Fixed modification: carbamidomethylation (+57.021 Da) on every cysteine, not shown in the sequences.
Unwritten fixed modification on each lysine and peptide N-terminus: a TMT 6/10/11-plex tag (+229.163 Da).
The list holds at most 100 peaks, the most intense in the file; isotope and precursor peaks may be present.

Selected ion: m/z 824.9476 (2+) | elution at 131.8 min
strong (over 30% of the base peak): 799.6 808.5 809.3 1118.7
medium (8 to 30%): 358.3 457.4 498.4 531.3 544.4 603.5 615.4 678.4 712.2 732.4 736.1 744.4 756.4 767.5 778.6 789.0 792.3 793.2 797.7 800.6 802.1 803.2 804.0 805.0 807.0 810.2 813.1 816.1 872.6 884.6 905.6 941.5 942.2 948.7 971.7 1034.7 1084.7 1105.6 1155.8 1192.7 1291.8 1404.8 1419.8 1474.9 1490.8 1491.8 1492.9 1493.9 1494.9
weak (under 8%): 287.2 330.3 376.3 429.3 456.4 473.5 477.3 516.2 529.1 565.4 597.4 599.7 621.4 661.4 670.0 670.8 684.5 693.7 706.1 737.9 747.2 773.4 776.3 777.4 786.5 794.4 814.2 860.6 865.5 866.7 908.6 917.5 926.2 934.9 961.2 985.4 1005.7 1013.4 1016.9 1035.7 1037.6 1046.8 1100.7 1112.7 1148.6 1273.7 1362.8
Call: GAVSAEQVIAGFN(deam)R
Match confidence: strong
Chemical formula: C69[13C]4H118N19[15N]O23 | Theoretical neutral mass: 1647.8783 Da | Error: +1.4 ppm | Share of listed intensity explained: 28% | Bond coverage: 11 of 13 | Protein: Prefoldin subunit 2 (PFDN2, Q9UHV9) | Location: 19-32 | Species: Homo sapiens
Fragment assignments: y11+ (1192.7), precursor-H2O++ (816.1), b13+ (1474.9), b8+ (971.7), b9+ (1084.7), y12+ (1291.8), b6+ (744.4), b3+ (457.4), b10+ (1155.8), b7+ (872.6), y10+ (1105.6), y9+ (1034.7), y8+ (905.6), b4+ (544.4), b5+ (615.4), b2+ (358.3), y6+ (678.4), y5+ (565.4), y12-H2O+ (1273.7), y13+ (1362.8), y6-NH3+ (661.4), a3+ (429.3), y9+ M+1 (1035.7), a2+ (330.3), y4-NH3+ (477.3), b1+ (287.2)

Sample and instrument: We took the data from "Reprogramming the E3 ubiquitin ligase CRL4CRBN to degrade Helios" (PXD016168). This one is from Homo sapiens. Conditions of this sample: run type: fraction series; strain: Jurkat; material: cells; health: T-cell acute lymphoblastic leukemia cell line; time: 4 hours; tmt channels: vehicle (DMSO) x3, ALV1 1 µM, ALV2 1 µM; fraction: 18. Proteins were proteolysed with trypsin. Fragmentation by CID; spectra measured on Orbitrap Fusion Lumos. Fragment m/z values are accurate only to about 0.5.